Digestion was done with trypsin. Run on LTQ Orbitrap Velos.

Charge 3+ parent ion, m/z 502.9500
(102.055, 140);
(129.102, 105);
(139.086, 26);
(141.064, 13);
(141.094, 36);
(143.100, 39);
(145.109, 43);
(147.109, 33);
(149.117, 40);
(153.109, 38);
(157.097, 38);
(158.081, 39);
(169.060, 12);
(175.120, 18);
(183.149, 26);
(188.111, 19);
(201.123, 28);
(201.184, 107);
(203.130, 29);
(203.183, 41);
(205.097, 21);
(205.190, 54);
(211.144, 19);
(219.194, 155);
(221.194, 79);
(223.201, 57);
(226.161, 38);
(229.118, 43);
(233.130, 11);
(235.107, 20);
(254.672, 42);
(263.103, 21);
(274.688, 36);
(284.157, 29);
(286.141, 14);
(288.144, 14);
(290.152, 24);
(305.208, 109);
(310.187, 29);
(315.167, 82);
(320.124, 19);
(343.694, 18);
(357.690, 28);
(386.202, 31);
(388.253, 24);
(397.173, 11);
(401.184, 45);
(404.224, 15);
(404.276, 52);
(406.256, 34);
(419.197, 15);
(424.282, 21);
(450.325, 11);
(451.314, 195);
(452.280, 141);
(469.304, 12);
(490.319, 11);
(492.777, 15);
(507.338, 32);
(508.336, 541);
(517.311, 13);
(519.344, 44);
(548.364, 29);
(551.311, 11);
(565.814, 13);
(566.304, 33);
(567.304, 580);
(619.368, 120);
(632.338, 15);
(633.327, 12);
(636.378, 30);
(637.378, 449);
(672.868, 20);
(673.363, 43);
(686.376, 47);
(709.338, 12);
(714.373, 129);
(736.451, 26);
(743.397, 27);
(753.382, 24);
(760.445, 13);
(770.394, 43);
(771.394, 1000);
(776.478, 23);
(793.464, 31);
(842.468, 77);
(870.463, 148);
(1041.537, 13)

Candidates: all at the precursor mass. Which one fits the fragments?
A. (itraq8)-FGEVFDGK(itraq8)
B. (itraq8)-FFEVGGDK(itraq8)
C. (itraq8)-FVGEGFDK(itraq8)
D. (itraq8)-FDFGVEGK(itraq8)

Option: D; peptide: (itraq8)-FDFGVEGK(itraq8).

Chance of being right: 0.99
Explained peaks: 102.06 (imm. E) | 129.10 (int(GV-CO)) | 157.10 (int(GV)) | 201.12 (int(VE-CO)) | 205.10 (int(FG)) | 226.16 (y1++) | 229.12 (int(VE)) | 235.11 (int(DF-CO)) | 254.67 (y2++) | 263.10 (int(DF)) | 305.21 (cleaved tag) | 310.19 (y3-H2O++) | 320.12 (int(DFG)) | 424.28 (a1) | 451.31 (y1) | 452.28 (b1) | 508.34 (y2) | 567.30 (b2) | 619.37 (y3-H2O) | 637.38 (y3) | 686.38 (a3) | 714.37 (b3) | 736.45 (y4) | 743.40 (a4) | 753.38 (b4-H2O) | 771.39 (b4) | 793.46 (y5) | 842.47 (a5) | 870.46 (b5)